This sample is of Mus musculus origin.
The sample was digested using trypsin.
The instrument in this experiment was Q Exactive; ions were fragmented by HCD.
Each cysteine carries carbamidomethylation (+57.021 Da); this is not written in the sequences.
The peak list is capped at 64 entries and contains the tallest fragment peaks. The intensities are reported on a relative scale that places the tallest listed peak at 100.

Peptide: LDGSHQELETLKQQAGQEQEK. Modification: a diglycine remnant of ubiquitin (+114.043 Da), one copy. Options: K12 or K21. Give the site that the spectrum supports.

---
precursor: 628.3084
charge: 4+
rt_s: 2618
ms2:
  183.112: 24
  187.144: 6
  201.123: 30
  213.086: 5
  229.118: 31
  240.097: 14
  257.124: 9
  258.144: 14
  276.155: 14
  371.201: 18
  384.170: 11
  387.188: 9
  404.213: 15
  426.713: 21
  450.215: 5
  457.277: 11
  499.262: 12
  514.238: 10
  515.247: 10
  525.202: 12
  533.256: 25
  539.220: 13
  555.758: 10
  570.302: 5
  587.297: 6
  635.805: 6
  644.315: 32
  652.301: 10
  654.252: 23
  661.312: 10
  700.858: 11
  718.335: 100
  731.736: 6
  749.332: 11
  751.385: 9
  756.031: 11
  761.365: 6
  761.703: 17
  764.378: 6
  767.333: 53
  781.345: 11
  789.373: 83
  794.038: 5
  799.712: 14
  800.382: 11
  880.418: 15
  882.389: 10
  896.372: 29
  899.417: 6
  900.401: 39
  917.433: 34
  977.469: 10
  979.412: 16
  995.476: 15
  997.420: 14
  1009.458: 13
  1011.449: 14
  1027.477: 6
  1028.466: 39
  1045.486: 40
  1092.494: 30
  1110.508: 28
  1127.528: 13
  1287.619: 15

ion(s): y6 at 718.335, y7 at 789.373 and y9 at 1045.486 | fits: K12 | does not fit: K21. The modification is on K12: LDGSHQELETLK(gg)QQAGQEQEK.

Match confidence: confident
Assignments:
201.123	a2
229.118	b2
257.124	internal-QQ
258.144	a3
276.155	y2
371.201	internal-K(gg)Q
384.170	b7²⁺
387.188	y3-NH3
404.213	y3
450.215	y8-H2O²⁺
457.277	internal-TLK(gg)
499.262	internal-K(gg)QQ
514.238	y9-H2O²⁺
515.247	y4-H2O
533.256	y4
555.758	b10²⁺
570.302	internal-K(gg)QQA
635.805	y10-NH3²⁺
644.315	y10²⁺
661.312	y5
700.858	y11²⁺
718.335	y6
751.385	y12²⁺
761.365	y19³⁺
767.333	b7
789.373	y7
799.712	y20³⁺
880.418	b8
899.417	y8-H2O
900.401	y8-NH3
917.433	y8
1009.458	b9
1027.477	y9-H2O
1028.466	y9-NH3
1045.486	y9
1092.494	b10-H2O
1110.508	b10
1287.619	y10